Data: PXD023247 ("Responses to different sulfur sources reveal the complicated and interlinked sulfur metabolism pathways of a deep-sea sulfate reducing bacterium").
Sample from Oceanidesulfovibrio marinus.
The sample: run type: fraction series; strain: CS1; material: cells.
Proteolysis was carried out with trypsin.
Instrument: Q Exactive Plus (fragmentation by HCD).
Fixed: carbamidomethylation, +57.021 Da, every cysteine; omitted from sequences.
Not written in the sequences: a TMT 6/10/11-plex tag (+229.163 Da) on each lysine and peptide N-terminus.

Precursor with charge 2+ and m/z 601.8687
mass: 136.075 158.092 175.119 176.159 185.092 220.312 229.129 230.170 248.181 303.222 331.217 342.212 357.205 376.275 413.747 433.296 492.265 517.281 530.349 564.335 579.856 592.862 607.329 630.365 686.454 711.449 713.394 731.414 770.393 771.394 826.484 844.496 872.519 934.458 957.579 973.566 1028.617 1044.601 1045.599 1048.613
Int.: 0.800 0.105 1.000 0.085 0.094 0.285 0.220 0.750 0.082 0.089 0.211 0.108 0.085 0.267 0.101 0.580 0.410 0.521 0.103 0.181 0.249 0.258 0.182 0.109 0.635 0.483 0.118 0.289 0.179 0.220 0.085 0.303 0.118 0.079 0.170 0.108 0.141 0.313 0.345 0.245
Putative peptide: TADLTLLAR [secure, 99%]
Modifications: only the fixed ones
Chemical formula: C50[13C]4H96N13[15N]O16
Share of listed intensity explained: 48%
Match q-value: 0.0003
From protein: 3-phosphoshikimate 1-carboxyvinyltransferase (E8L03_09665, A0ABX6NGL2)
Position in protein: 224-232
Taxon: Oceanidesulfovibrio marinus
Stretches of unproven order: A2-D3
What each peak is:
m/z 175.119: y1
m/z 230.170: cleaved tag
m/z 686.454: y6
m/z 517.281: b3
m/z 844.496: b6
m/z 731.414: b5
m/z 592.862: parent-H2O²⁺
m/z 229.129: y2-NH3
m/z 331.217: b1
m/z 957.579: b7
m/z 1028.617: b8
m/z 872.519: y8
m/z 630.365: b4
m/z 342.212: y3-NH3
m/z 158.092: y1-NH3
m/z 303.222: a1
m/z 826.484: b6-H2O